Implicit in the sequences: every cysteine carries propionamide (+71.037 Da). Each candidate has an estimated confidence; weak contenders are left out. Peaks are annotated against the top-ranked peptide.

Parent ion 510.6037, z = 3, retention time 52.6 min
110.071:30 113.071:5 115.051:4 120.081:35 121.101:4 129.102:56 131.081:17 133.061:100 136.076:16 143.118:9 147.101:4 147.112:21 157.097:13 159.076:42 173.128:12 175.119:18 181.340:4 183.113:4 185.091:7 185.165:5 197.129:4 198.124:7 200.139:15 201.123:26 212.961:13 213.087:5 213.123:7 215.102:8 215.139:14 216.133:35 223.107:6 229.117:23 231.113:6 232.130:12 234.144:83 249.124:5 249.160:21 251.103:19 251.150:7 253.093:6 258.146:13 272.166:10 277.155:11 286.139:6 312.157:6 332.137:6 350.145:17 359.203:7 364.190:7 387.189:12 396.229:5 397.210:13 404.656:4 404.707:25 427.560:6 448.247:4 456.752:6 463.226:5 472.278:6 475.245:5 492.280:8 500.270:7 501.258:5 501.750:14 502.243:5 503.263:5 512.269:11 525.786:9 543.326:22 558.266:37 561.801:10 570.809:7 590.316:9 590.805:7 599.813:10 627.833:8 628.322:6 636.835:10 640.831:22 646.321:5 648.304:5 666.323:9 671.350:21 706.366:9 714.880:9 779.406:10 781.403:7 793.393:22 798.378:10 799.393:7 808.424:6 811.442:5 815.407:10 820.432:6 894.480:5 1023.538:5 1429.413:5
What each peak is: 110.071 Imm-H | 115.051 y1-H2O | 120.081 Imm-F | 131.081 a2 | 133.061 y1 | 159.076 b2 | 215.102 y2-NH3 | 232.130 y2 | 258.146 b3 | 286.139 internal GVE | 387.189 b4 | 448.247 b9-H2O²⁺ | 472.278 a5 | 500.270 b5 | 525.786 b10²⁺ | 590.316 b11-H2O²⁺ | 590.805 b11-NH3²⁺ | 627.833 y11-H2O²⁺ | 628.322 y11-NH3²⁺ | 636.835 y11²⁺ | 640.831 b12-H2O²⁺ | 706.366 y13-NH3²⁺ | 714.880 y13²⁺ | 798.378 y7-NH3 | 815.407 y7
Leading candidate: TGVELSKPTHFTVN (99%)
Modified residues: none | Formula: C68H108N18O22 | Mass error: +0.5 ppm | Explained intensity: 32% | Backbone bonds with an ion: 9 of 13 | Neutral mass: 1528.789 Da | Cleavage: one end was not made by the enzyme | Order taken from the database: S6-K7, P8-H10, F11-T12

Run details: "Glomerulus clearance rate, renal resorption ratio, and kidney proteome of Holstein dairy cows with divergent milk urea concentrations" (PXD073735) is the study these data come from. Sample origin: Bos taurus. Conditions of this sample: strain: German Holstein; material: kidney cortex and medulla; medium: total mixed ration, 15% crude protein. Proteolysis: trypsin. Spectrometer: Q Exactive HF.